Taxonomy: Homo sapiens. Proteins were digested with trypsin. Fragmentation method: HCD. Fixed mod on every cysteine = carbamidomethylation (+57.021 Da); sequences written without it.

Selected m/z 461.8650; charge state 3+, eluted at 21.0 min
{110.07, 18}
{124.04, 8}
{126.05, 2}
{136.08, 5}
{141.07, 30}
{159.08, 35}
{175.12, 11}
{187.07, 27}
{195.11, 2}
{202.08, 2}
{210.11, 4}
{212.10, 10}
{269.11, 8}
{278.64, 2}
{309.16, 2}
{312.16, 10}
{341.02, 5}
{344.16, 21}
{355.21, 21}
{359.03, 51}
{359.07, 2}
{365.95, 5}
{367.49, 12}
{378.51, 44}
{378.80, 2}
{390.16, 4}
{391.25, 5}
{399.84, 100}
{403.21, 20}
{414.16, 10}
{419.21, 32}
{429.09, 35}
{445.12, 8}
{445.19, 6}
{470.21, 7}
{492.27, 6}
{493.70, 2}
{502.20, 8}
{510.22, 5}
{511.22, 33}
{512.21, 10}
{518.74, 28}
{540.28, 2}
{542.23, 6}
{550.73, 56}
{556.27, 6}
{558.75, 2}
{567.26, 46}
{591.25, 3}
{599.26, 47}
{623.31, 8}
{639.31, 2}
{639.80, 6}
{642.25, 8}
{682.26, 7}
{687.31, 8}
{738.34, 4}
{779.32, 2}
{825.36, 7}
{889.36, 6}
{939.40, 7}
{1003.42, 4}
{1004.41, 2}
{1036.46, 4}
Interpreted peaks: 175.12 [y1] | 419.21 [y3] | 210.11 [y3^2+] | 556.27 [y4] | 278.64 [y4^2+] | 687.31 [y5] | 344.16 [y5^2+] | 889.36 [y7] | 445.19 [y7^2+] | 502.20 [y8^2+] | 550.73 [y9^2+] | 367.49 [y9^3+] | 599.26 [y10^2+] | 399.84 [y10^3+] | 187.07 [b2] | 355.21 [y3-CH4SO] | 492.27 [y4-CH4SO] | 623.31 [y5-CH4SO] | 312.16 [y5-CH4SO^2+] | 738.34 [y6-CH4SO] | 825.36 [y7-CH4SO] | 470.21 [y8-CH4SO^2+] | 493.70 [y8-NH3^2+] | 1036.46 [y9-CH4SO] | 518.74 [y9-CH4SO^2+] | 542.23 [y9-NH3^2+] | 567.26 [y10-CH4SO^2+] | 159.08 [a2] | 309.16 [internal-PPN] | 414.16 [internal-PNSD] | 511.22 [internal-PPNSD] | 642.25 [internal-PPNSDM] | 682.26 [internal-PNSDMH] | 110.07 [H immonium]
Putative peptide: GEPPNSDMHPM[+15.9949]R
Estimated confidence: confident
Modified residues: oxidation on M11
Formula: C55H86N18O20S2
Theoretical neutral mass: 1382.5707 Da
Precursor mass error: +1.8 ppm
Observed mass: 1382.573 Da